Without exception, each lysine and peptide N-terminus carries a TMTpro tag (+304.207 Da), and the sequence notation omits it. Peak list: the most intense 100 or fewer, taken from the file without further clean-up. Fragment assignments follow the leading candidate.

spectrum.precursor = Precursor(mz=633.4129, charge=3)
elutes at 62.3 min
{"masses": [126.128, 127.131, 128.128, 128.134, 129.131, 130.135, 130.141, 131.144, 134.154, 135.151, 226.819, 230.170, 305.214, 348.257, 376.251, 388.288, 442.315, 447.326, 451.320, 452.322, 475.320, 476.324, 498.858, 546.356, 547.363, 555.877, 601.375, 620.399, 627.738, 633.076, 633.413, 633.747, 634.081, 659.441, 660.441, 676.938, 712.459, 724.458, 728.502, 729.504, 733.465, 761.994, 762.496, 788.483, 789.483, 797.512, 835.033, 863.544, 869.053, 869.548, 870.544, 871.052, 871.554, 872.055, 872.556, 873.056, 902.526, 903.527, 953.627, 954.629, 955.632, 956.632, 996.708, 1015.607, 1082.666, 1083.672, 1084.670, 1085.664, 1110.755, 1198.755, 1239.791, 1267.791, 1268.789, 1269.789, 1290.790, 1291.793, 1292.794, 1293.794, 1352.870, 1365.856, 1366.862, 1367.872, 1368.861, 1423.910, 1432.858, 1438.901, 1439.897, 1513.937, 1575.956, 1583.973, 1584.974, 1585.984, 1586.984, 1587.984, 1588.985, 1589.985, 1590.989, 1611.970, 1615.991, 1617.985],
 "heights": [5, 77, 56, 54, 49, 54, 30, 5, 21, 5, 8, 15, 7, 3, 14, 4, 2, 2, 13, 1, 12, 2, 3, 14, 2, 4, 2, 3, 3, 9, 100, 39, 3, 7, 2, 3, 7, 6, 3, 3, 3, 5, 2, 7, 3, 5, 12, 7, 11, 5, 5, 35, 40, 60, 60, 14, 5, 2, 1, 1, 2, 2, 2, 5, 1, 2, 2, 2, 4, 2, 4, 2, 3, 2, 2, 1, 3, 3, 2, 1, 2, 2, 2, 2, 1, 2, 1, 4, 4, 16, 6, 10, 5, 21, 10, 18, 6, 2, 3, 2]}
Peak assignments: 451.320 = y1 +K, 442.315 = y2 2+ +K, 996.708 = y3 +L, 498.858 = y3 2+, 1110.755 = y4 +N, 555.877 = y4 2+, 1239.791 = y5 +E, 620.399 = y5 2+, 1352.870 = y6 +I, 676.938 = y6 2+, 1423.910 = y7 +A, 712.459 = y7 2+, 761.994 = y8 2+ +V, 376.251 = b1 +A, 475.320 = b2 +V, 546.356 = b3 +A, 659.441 = b4 +I, 788.483 = b5 +E, 902.526 = b6 +N, 1015.607 = b7 +L, 724.458 = b8 2+ +K, 348.257 = a1, 447.326 = a2, 627.738 = p-NH3 3+, 633.413 = p 3+, 789.483 = int. ENLK, 305.214 = intact tag, 126.128 = reporter ion, 127.131 = reporter ion, 128.128 = reporter ion, 128.134 = reporter ion, 129.131 = reporter ion, 130.135 = reporter ion, 130.141 = reporter ion, 131.144 = reporter ion, 134.154 = reporter ion, 135.151 = reporter ion, 452.322 = y1 13C, 476.324 = b2 13C, 547.363 = b3 13C, 633.747 = p 3+ 13C, 634.081 = p 3+ 13C2, 660.441 = b4 13C, 762.496 = y8 2+ 13C, 903.527 = b6 13C
Rank 1: AVAIENLKK - 99%
Calculated monoisotopic mass: 1897.2182 Da | Error: -0.7 ppm | Matched intensity: 59% | Observed mass: 1897.217 Da | Order taken from the database: none

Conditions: Digest: trypsin. Spectra from Orbitrap Fusion Lumos.